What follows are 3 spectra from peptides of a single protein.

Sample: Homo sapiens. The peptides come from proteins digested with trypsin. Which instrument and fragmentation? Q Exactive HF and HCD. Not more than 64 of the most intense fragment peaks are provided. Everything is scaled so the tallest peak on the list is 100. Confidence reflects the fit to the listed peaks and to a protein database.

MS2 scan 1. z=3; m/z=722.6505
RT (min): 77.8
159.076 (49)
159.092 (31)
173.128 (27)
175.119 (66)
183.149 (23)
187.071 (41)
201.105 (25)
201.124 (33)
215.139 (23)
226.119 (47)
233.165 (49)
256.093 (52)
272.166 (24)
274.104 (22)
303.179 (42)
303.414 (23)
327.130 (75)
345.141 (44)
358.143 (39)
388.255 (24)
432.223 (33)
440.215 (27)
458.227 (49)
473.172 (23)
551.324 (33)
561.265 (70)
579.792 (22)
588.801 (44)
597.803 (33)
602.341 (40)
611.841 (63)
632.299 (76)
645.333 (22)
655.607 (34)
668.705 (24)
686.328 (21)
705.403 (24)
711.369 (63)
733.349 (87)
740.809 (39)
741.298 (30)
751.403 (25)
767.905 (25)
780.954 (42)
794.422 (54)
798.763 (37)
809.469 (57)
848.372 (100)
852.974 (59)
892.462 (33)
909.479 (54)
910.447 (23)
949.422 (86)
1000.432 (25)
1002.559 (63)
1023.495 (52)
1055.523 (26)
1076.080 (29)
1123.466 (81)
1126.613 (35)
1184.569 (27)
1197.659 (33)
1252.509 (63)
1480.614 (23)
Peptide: DASALLDPMEC[Propionamide]TDTAEEQR, 99%
Ions assigned: a2 at 159.076, y1 at 175.119, b2 at 187.071, b3-H2O at 256.093, b3 at 274.104, y2 at 303.179, b4-H2O at 327.130, b4 at 345.141, internal PME at 358.143, y3 at 432.223, b5-H2O at 440.215, b5 at 458.227, internal DPME at 473.172, y4 at 561.265, y5 at 632.299, b7 at 686.328, y6 at 733.349, y12++ at 740.809, y7 at 848.372, y8 at 949.422, y9 at 1123.466, y10 at 1252.509, y12 at 1480.614

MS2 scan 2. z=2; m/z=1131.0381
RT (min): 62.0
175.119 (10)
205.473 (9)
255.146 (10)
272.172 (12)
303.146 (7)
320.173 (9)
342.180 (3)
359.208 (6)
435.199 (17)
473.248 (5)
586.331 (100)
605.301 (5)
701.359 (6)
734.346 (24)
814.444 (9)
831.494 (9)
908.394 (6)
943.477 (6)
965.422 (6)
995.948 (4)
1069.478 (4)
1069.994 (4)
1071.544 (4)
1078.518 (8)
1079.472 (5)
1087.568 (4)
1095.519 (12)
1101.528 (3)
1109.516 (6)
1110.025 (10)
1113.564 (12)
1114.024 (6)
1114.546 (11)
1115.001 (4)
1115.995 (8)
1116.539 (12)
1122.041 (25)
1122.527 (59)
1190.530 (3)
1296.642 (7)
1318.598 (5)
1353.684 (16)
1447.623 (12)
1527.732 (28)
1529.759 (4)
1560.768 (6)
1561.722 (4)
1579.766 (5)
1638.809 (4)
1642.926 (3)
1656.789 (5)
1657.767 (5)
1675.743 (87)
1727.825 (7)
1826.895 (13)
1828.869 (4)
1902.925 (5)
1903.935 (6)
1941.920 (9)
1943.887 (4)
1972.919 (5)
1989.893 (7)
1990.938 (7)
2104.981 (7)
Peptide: YRDVAEC[Propionamide]GPQQELDLNSPR, 99%
Ions assigned: y1 at 175.119, y2-NH3 at 255.146, y2 at 272.172, b2-NH3 at 303.146, b2 at 320.173, y3-NH3 at 342.180, y3 at 359.208, b3 at 435.199, y4 at 473.248, y5 at 586.331, b5 at 605.301, y6 at 701.359, b6 at 734.346, y7 at 814.444, b7 at 908.394, y8 at 943.477, b8 at 965.422, y9 at 1071.544, parent-H2O++ at 1122.041, parent-NH3++ at 1122.527, b10 at 1190.530, y11 at 1296.642, b11 at 1318.598, y12 at 1353.684, b12 at 1447.623, y13 at 1527.732, y14 at 1656.789, b14 at 1675.743, y15 at 1727.825, y16 at 1826.895, y17 at 1941.920, b17 at 1989.893

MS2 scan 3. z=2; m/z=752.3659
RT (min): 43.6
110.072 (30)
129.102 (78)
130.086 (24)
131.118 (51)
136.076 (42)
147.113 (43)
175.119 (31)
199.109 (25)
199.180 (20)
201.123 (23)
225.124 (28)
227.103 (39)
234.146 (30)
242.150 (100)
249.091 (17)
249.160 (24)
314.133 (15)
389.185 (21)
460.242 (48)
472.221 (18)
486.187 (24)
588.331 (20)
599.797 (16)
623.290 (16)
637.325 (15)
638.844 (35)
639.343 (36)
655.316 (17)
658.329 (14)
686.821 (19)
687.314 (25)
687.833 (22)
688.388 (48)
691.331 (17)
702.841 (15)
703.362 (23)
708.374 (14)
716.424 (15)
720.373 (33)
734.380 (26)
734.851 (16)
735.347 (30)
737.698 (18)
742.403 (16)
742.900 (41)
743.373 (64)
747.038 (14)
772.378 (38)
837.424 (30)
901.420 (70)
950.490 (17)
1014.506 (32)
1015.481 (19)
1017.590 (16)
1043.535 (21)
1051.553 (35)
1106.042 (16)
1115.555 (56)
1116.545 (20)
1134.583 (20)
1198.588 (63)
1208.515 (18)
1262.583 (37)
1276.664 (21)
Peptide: LQM[Oxidation]TIENM[Oxidation]NHLK, 99%
Ions assigned: imm(H) at 110.072, y1-H2O at 129.102, y1-NH3 at 130.086, y1 at 147.113, b2-NH3 at 225.124, b2 at 242.150, b3 at 389.185, b4-H2O at 472.221, y10-NH3++ at 623.290, y5 at 658.329, y11-H2O++ at 686.821, y11-NH3++ at 687.314, parent-CH4SO++ at 720.373, parent-H2O++ at 743.373, y6 at 772.378, y7-CH4SO at 837.424, y7 at 901.420, y8 at 1014.506, y9-CH4SO at 1051.553, y9 at 1115.555, y10-CH4SO at 1198.588, y10 at 1262.583

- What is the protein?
  Mini-chromosome maintenance complex-binding protein (MCMBP, Q9BTE3).

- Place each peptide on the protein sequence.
  YRDVAECGPQQELDLNSPR (102-120), DASALLDPMECTDTAEEQR (277-295), LQMTIENMNHLK (420-431).

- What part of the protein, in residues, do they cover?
  Together they cover 50 out of 642 residues (8%).